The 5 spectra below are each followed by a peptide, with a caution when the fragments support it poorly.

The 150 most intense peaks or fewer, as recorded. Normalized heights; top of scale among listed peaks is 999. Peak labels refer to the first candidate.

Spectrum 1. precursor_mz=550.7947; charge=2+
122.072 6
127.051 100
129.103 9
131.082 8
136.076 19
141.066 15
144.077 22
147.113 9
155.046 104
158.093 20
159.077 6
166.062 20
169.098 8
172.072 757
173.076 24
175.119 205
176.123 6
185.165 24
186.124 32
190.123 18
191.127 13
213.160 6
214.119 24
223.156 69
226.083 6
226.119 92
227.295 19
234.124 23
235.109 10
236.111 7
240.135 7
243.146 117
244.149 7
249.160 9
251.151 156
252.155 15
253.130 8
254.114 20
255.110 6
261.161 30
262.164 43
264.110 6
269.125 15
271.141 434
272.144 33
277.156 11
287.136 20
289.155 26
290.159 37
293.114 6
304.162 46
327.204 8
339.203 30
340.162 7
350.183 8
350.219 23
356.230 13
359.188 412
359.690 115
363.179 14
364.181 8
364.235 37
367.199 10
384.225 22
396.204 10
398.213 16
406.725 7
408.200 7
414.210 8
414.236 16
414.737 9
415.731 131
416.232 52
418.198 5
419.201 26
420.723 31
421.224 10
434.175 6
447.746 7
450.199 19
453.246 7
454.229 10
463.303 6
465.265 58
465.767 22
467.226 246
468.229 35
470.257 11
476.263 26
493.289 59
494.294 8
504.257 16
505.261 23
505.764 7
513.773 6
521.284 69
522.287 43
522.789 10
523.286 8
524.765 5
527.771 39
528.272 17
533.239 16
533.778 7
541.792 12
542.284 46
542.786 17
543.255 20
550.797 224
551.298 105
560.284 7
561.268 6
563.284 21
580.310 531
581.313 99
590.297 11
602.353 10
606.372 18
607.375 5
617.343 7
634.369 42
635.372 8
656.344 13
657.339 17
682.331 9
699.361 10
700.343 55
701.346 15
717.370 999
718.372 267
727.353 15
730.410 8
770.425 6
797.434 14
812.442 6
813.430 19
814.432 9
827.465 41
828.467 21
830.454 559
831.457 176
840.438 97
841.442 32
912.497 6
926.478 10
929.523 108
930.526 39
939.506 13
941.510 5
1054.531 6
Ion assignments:
y5	717.370
b2	172.072
y6	830.454
y4	580.310
b3	271.141
y5^2+	359.188
y5 13C	718.372
y3	467.226
precursor^2+	550.797
y1	175.119
y6 13C	831.457
internal LH	251.151
y6^2+	415.731
a3	243.146
y5^2+ 13C	359.690
y7	929.523
precursor^2+ 13C	551.298
b2-NH3	155.046
y4 13C	581.313
b5	521.284
internal LH-CO	223.156
a5	493.289
y7^2+	465.265
y5-NH3	700.343
y6^2+ 13C	416.232
precursor-NH3^2+	542.284
y2	304.162
b5 13C	522.287
b6	634.369
y7 13C	930.526
internal LHL	364.235
y3 13C	468.229
b3 13C	272.144
internal NV-CO	186.124
b2 13C	173.076
internal VL-CO	185.165
internal NV	214.119
internal VLH	350.219
a2	144.077
b4	384.225
y7^2+ 13C	465.767
y4-NH3	563.284
b3-NH3	254.114
internal HLYE	543.255
y1-NH3	158.093
y2-NH3	287.136
y6-NH3	813.430
y3-NH3	450.199
Imm-Y	136.076
a6	606.372
precursor-NH3^2+ 13C	542.786
b5-NH3	504.257
y5-NH3 13C	701.346
internal LH 13C	252.155
b7	797.434
a4	356.230
precursor-H2O^2+	541.792
internal LY	277.156
b8	926.478
b4-NH3	367.199
y5-H2O	699.361
y6-NH3 13C	814.432
internal LY-CO	249.160
b6 13C	635.372
b3-H2O	253.130
internal NVL	327.204
b5 13C2	523.286
y5-H2O^2+	350.183
a5 13C	494.294
y6-H2O^2+	406.725
b6-NH3	617.343
a3 13C	244.149
y1 13C	176.123
internal YE	293.114
y8-NH3^2+	513.773
internal VLHL	463.303
internal VL	213.160
y7-NH3	912.497
y6-H2O	812.442
a6 13C	607.375
Rank 1: GNVLHLYER
Conf.: 0.99

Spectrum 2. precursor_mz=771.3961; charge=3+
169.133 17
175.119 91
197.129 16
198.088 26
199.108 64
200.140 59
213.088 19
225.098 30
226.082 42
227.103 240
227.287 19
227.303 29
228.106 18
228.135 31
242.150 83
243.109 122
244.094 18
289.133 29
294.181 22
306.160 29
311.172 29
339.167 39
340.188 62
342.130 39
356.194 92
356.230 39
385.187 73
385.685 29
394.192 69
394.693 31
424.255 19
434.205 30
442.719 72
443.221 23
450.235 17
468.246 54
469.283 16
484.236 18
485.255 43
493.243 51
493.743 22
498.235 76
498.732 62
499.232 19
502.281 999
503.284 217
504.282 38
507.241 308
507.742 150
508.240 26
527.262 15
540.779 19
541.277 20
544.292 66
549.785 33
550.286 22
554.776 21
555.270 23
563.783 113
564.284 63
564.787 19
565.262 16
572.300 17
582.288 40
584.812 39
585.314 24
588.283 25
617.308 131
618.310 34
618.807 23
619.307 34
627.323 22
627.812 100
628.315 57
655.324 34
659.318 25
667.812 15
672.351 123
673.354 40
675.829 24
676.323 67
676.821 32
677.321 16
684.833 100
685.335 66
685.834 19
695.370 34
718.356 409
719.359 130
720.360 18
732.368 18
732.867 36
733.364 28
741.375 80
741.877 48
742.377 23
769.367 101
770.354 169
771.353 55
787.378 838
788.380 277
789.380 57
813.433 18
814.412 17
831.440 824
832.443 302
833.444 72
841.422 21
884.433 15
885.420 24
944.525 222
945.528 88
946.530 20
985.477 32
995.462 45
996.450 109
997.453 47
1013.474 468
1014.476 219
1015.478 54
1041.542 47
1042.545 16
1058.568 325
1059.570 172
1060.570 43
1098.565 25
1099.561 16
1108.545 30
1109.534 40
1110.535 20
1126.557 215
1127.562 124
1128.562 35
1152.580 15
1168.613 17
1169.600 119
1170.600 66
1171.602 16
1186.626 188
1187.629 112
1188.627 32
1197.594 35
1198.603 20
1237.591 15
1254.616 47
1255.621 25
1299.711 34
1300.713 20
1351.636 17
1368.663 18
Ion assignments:
y4	502.281
b7	787.378
y7	831.440
b9	1013.474
y6	718.356
y9	1058.568
b9^2+	507.241
y7 13C	832.443
b7 13C	788.380
internal PE	227.103
y8	944.525
b9 13C	1014.476
y4 13C	503.284
b10	1126.557
y10	1186.626
y9 13C	1059.570
b9^2+ 13C	507.742
y5	617.308
y6 13C	719.359
b10 13C	1127.562
b6	672.351
internal QN	243.109
y10-NH3	1169.600
b10^2+	563.783
y10 13C	1187.629
b9-NH3	996.450
b7-H2O	769.367
b12^2+	684.833
b11^2+	627.812
internal IQN	356.194
y1	175.119
y8 13C	945.528
internal IQ	242.150
b13^2+	741.375
b9-H2O^2+	498.235
b7-H2O^2+	385.187
b8^2+	442.719
y7 13C2	833.444
b7^2+	394.192
b12-NH3^2+	676.323
b5	544.292
b12^2+ 13C	685.335
y10-NH3 13C	1170.600
internal PE-CO	199.108
b10^2+ 13C	564.284
internal PEI	340.188
b9-H2O^2+ 13C	498.732
internal NI-CO	200.140
b11^2+ 13C	628.315
b7 13C2	789.380
internal PEIQ	468.246
b9 13C2	1015.478
b13^2+ 13C	741.877
b11	1254.616
b9-NH3 13C	997.453
y9-NH3	1041.542
b9-H2O	995.462
y9 13C2	1060.570
y4-NH3	485.255
internal PEIQN	582.288
b10-NH3	1109.534
b6 13C	673.354
b3	356.230
internal DPE	342.130
y10-H2O^2+	584.812
b13-NH3^2+	732.867
b10 13C2	1128.562
y5 13C	618.310
y11	1299.711
b6-NH3	655.324
internal PEIQNI	695.370
b12-NH3^2+ 13C	676.821
y10 13C2	1188.627
a9	985.477
b7^2+ 13C	394.693
internal NI	228.135
b8-NH3^2+	434.205
b10-H2O	1108.545
y2	306.160
b7-H2O^2+ 13C	385.685
y2-NH3	289.133
b13-NH3^2+ 13C	733.364
b9^2+ 13C2	508.240
a10	1098.565
b11 13C	1255.621
b12-H2O^2+	675.829
y10-H2O^2+ 13C	585.314
b8^2+ 13C	443.221
b10-NH3^2+	555.270
b13^2+ 13C2	742.377
b10-H2O^2+	554.776
y11 13C	1300.713
b10-NH3 13C	1110.535
y8 13C2	946.530
b9-H2O^2+ 13C2	499.232
internal DP	213.088
b10^2+ 13C2	564.787
b12^2+ 13C2	685.834
b12	1368.663
b13-H2O^2+	732.368
internal QD	244.094
internal PE 13C	228.106
y7-H2O	813.433
y6 13C2	720.360
b12-NH3	1351.636
y7-NH3	814.412
y10-H2O	1168.613
internal PV-CO	169.133
a10 13C	1099.561
b12-NH3^2+ 13C2	677.321
y10-NH3 13C2	1171.602
internal PV	197.129
y9-NH3 13C	1042.545
b5-NH3	527.262
b11-NH3	1237.591
b8	884.433
Rank 1: QAK(me2)GMQDPEIQNILTDPVMR
Conf.: 0.70

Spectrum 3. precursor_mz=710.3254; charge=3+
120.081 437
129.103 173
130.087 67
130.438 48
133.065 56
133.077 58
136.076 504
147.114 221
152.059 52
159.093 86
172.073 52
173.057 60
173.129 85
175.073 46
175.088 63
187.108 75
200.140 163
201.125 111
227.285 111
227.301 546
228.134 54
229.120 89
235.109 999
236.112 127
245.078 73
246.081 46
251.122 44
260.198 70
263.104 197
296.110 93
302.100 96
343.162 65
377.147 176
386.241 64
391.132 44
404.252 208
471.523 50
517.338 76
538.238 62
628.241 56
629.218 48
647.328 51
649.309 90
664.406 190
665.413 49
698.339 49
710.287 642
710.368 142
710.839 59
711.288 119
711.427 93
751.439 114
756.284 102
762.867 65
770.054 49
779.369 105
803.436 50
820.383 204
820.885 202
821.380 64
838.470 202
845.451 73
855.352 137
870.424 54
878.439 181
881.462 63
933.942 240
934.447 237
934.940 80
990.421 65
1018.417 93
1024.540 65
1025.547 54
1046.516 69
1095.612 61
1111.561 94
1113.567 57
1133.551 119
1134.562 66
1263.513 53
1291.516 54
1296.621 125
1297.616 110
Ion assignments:
a2	235.109
Imm-Y	136.076
Imm-F	120.081
y17^2+	933.942
y17^2+ 13C	934.447
y1	147.114
y4	404.252
y15^2+	820.383
y8	838.470
y15^2+ 13C	820.885
b2	263.104
y6	664.406
b3	377.147
y1-H2O	129.103
internal NI-CO	200.140
b7	855.352
a2 13C	236.112
y7	751.439
internal SL	201.125
b6	756.284
y11	1111.561
b8	1018.417
internal ID	229.120
internal SL-CO	173.129
y17^2+ 13C2	934.940
y5	517.338
y2	260.198
y1-NH3	130.087
internal NID	343.162
y14^2+	762.867
y10	1024.540
a8	990.421
y15^2+ 13C2	821.380
y4-H2O	386.241
internal NI	228.134
y10 13C	1025.547
b11	1291.516
a11	1263.513
y6 13C	665.413
internal SS	175.073
Rank 1: DFNIDEVYSGESSFIGSLK with a sodium ion in place of a proton (+21.982 Da); the site is not settled
Conf.: 0.90

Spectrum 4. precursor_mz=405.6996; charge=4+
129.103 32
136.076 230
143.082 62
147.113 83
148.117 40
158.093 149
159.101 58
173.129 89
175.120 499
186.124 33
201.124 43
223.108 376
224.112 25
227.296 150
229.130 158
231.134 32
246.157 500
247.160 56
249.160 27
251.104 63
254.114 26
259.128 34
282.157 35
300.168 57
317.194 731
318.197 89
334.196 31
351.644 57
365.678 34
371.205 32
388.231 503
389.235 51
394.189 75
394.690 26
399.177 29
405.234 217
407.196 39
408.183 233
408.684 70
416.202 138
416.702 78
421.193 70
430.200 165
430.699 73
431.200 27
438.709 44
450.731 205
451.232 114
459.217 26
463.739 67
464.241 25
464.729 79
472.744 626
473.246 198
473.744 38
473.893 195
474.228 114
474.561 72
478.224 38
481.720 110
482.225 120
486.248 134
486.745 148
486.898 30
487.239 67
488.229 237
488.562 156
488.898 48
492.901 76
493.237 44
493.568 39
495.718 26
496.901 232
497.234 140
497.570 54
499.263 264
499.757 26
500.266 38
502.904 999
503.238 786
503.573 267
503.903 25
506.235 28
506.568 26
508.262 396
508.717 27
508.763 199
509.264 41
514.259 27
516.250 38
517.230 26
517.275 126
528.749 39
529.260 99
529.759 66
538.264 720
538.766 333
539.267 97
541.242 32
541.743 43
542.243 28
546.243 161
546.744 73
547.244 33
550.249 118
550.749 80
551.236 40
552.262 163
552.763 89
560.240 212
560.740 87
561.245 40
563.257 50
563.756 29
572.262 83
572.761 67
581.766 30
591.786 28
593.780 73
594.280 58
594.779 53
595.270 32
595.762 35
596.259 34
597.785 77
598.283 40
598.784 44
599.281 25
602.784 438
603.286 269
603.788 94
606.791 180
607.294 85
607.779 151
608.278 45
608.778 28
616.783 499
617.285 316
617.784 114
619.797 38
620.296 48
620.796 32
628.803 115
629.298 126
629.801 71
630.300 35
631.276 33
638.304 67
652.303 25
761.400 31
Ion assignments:
y3	317.194
y4	388.231
y2	246.157
y1	175.120
Imm-Y	136.076
y2-NH3	229.130
y1-NH3	158.093
y12^2+	628.803
a2	173.129
y3 13C	318.197
y11^2+	572.262
y11^2+ 13C	572.761
y3^2+	159.101
y3-NH3	300.168
y2 13C	247.160
y4 13C	389.235
y11-H2O^2+	563.257
y12-NH3^2+	620.296
b2	201.124
y10^2+	528.749
y12-H2O^2+	619.797
y12-NH3^2+ 13C	620.796
y4-NH3	371.205
y11-H2O^2+ 13C	563.756
Rank 1: LSYLSGVTIMEAAAR and a calcium ion in place of two protons (+37.947 Da), position not fixed by the fragments
Conf.: 0.90

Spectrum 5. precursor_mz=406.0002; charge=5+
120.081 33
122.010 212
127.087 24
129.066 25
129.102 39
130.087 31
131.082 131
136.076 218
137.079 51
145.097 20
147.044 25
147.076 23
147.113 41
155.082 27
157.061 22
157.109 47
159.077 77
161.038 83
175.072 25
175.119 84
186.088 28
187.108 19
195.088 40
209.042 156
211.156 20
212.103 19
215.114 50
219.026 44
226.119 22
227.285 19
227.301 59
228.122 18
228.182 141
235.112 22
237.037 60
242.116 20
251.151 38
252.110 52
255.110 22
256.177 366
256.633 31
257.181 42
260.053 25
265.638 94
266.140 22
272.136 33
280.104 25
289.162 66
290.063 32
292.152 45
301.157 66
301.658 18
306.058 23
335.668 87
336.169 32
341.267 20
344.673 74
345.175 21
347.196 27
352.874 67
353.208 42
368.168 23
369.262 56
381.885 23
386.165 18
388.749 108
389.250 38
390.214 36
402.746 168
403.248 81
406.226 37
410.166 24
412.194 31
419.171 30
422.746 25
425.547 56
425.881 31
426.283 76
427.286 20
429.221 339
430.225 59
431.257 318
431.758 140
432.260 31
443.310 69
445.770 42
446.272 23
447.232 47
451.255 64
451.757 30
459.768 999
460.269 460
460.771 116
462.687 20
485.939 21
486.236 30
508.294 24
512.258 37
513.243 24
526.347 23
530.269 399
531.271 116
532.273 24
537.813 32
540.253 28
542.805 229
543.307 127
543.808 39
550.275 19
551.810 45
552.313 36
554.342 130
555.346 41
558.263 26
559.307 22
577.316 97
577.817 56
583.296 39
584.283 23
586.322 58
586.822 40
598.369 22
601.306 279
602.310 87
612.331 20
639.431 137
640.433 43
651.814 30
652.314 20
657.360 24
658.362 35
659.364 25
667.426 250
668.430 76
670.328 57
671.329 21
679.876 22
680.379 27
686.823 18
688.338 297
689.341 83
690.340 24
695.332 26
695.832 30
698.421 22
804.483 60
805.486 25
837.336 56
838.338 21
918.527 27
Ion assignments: none
Rank 1: unidentified

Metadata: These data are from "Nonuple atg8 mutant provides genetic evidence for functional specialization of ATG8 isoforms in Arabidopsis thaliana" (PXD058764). Source organism: Arabidopsis thaliana. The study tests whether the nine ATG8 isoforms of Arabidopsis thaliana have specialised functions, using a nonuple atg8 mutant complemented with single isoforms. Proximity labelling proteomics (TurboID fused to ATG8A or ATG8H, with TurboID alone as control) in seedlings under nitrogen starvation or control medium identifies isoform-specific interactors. The sample: strain: Col-0; material: seedlings, 7-day-old; extract: streptavidin pull-down of biotinylated proteins, on-bead trypsin digest. Digestion: trypsin. Acquired on Orbitrap Exploris 480 with HCD.